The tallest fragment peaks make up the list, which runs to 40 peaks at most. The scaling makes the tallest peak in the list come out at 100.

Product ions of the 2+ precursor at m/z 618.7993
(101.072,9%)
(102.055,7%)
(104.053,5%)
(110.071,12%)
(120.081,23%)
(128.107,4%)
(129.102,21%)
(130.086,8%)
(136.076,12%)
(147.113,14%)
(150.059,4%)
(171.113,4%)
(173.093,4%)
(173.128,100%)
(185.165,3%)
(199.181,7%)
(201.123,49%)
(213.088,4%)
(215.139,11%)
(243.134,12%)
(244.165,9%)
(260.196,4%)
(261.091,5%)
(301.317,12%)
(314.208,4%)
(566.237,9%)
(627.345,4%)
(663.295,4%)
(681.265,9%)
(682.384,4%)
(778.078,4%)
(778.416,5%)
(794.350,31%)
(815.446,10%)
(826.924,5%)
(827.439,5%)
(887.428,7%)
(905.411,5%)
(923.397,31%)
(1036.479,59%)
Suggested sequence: TVLELDRMEM
Confidence in the match: 0.99
Mods: none
Molecular formula: C51H89N13O18S2
Error: -4.0 ppm
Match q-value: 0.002
From protein: Serine/threonine-protein phosphatase 4 regulatory subunit 4 (Ppp4r4, Q8C0Y0)
Organism: Mus musculus
Termini: one end was not made by the enzyme
Order not fixed by the main ion series: T1-V2, R7-E9
What each peak is: 173.128 is a_2, 1036.479 is y_8, 201.123 is b_2, 794.350 is y_6, 923.397 is y_7, 243.134 is int. LE, 215.139 is int. LE-28, 681.265 is y_5, 566.237 is y_4, 102.055 is immonium E, 104.053 is immonium M, 261.091 is y_2-18, 150.059 is y_1, 314.208 is b_3

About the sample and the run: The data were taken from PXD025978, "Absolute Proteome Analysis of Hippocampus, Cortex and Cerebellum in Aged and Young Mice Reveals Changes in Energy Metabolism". The analysed material came from Mus musculus. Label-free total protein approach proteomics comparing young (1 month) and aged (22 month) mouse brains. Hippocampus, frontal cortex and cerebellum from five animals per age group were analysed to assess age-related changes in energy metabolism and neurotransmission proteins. The sample: strain: C57BL/10J; extract: SDS lysate, MED FASP LysC and trypsin digest. The sample was digested using trypsin. The measurements used Q Exactive HF as the mass spectrometer and HCD for fragmentation.